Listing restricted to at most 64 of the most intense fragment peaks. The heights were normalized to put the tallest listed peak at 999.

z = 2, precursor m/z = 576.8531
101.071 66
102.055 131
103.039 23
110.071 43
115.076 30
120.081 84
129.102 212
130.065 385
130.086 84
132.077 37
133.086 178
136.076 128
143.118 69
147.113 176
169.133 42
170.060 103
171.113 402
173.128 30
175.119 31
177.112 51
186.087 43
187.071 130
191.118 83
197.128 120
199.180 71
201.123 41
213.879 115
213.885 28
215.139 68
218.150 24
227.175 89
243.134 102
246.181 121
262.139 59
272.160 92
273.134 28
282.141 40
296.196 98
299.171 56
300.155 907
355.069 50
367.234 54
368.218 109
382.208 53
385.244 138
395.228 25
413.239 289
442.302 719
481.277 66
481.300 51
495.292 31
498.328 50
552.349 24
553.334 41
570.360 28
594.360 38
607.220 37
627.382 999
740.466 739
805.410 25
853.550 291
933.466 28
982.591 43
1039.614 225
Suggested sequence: LGELLGQPVVK
Conf.: very strong
PTMs: none; Elemental formula: C53H93N13O15; Monoisotopic mass: 1151.6914 Da; Precursor mass error: +0.2 ppm; Explained intensity: 76%; Protein's organism: Synechocystis sp.; Measured neutral mass: 1151.692 Da; Stretches of unproven order: P8-V9
Marked peaks: 101.07 [immonium Q]; 102.06 [immonium E]; 129.10 [y1-H2O]; 130.09 [y1-NH3]; 143.12 [a2]; 147.11 [y1]; 169.13 [internal PV-CO]; 171.11 [b2]; 186.09 [internal GQ]; 187.07 [internal GE]; 197.13 [internal PV]; 199.18 [internal LL-CO]; 215.14 [internal EL-CO]; 227.18 [internal LL]; 243.13 [internal EL]; 246.18 [y2]; 272.16 [a3]; 282.14 [b3-H2O]; 296.20 [internal PVV]; 299.17 [internal LGQ]; 300.16 [b3]; 382.21 [internal GQPV]; 385.24 [a4]; 395.23 [b4-H2O]; 413.24 [b4]; 442.30 [y4]; 553.33 [y5-NH3]; 570.36 [y5]; 627.38 [y6]; 740.47 [y7]; 853.55 [y8]; 982.59 [y9]; 1039.61 [y10]

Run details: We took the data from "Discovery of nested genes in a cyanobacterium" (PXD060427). Biological source: Synechocystis sp. PCC 6803. Recorded for this sample: strain: PCC 6803 wild type; material: cells; genotype: wild type carrying rhamnose-inducible FLAG-tagged protein plasmid; medium: CD medium, high-density cultivation; time: 24 h after rhamnose induction; extract: anti-FLAG co-immunoprecipitation eluate. The enzyme used for digestion was trypsin. MS instrument: Q Exactive HF. Multiply charged fragments may be listed at their singly charged m/z, since the data were charge-deconvoluted.